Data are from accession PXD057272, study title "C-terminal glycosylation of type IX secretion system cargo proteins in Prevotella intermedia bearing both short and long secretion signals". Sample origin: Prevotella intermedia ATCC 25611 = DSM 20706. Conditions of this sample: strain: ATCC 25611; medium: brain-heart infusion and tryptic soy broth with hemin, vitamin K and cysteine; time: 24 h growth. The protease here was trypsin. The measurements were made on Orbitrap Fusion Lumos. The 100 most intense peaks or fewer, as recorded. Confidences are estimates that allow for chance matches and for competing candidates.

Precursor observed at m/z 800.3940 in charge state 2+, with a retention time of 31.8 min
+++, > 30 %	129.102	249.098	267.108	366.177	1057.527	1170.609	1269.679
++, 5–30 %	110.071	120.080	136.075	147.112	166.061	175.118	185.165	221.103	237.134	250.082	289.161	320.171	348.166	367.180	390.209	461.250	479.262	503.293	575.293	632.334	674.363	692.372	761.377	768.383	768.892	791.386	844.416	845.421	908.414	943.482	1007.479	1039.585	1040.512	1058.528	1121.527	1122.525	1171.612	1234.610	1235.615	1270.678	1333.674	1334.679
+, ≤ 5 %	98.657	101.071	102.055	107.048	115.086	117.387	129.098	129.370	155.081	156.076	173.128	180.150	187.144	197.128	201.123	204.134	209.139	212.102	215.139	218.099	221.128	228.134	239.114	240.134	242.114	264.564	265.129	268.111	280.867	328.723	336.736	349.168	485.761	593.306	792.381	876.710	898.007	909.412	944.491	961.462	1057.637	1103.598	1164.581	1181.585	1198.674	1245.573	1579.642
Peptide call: EHVLNVME[+14.0157]E[+14.0157]TTGGR
Confidence: 0.75
Neutral mass: 1598.773 Da
Explained peaks:
| m/z | ion |
|---|---|
| 102.06 | a1 |
| 110.07 | immonium H |
| 175.12 | y1 |
| 209.14 | internal HV-CO |
| 228.13 | internal LN |
| 237.13 | internal HV |
| 239.11 | a2 |
| 249.10 | b2-H2O |
| 267.11 | b2 |
| 268.11 | b2 isotope |
| 289.16 | y3 |
| 348.17 | b3-H2O |
| 349.17 | b3-H2O isotope |
| 366.18 | b3 |
| 367.18 | b3 isotope |
| 390.21 | y4 |
| 461.25 | b4-H2O |
| 479.26 | b4 |
| 575.29 | b5-H2O |
| 593.31 | b5 |
| 674.36 | b6-H2O |
| 692.37 | b6 |
| 791.39 | precursor-H2O²⁺ |
| 908.41 | y8 |
| 909.41 | y8 isotope |
| 1007.48 | y9 |
| 1121.53 | y10 |
| 1122.53 | y10 isotope |
| 1234.61 | y11 |
| 1235.62 | y11 isotope |
| 1333.67 | y12 |
| 1334.68 | y12 isotope |